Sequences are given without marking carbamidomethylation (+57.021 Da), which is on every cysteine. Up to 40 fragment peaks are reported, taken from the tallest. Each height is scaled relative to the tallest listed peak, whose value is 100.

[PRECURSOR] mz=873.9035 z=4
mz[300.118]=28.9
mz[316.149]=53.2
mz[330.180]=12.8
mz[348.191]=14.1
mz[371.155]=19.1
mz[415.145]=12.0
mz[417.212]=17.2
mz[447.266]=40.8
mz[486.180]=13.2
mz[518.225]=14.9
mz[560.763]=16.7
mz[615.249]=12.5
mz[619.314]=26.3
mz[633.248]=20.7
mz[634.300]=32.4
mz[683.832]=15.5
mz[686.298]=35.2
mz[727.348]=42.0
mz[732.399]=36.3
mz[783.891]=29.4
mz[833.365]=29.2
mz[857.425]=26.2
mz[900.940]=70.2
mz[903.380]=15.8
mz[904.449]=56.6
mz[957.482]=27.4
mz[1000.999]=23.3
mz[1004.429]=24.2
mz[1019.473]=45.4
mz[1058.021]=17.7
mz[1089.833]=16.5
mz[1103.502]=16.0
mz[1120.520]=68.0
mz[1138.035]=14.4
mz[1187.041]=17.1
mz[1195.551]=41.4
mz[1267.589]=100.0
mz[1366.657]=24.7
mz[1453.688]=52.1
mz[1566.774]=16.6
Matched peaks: {"y(4)+": 447.266, "y(6)+": 619.314, "y(7)+": 732.399, "y(9)+": 904.449, "y(10)+": 1019.473, "y(11)+": 1120.520, "y(11)++": 560.763, "y(12)+": 1267.589, "y(12)++": 634.300, "y(13)+": 1366.657, "y(13)++": 683.832, "y(14)+": 1453.688, "y(14)++": 727.348, "y(15)+": 1566.774, "y(15)++": 783.891, "y(16)++": 857.425, "y(17)++": 900.940, "y(18)++": 957.482, "y(19)++": 1000.999, "y(20)++": 1058.021, "y(21)++": 1138.035, "y(22)++": 1195.551, "b(3)+": 316.149, "b(7)+": 686.298, "b(8)+": 833.365, "b(10)+": 1004.429, "b(11)+": 1103.502, "y(22)-NH3++": 1187.041, "internal DPS": 300.118, "internal LSF-H2O": 330.180, "internal LSF": 348.191, "internal PSDA": 371.155, "internal DPSD": 415.145, "internal PSDAF": 518.225}
Putative peptide: SLDPSDAFNGVDCNSLSFLSVFTDGDLGDSGKR (confident, 99%)
Share of listed intensity explained: 92%; Observed mass: 3491.585 Da; Order not shown by the fragments: S1-D3, P4-A7, N9-G10, G25-D26, G28-D29, S30-R33

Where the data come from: Species in the dataset: Homo sapiens and Mus musculus. Cleaved with trypsin. The mass spectrometer used for acquisition was Q Exactive.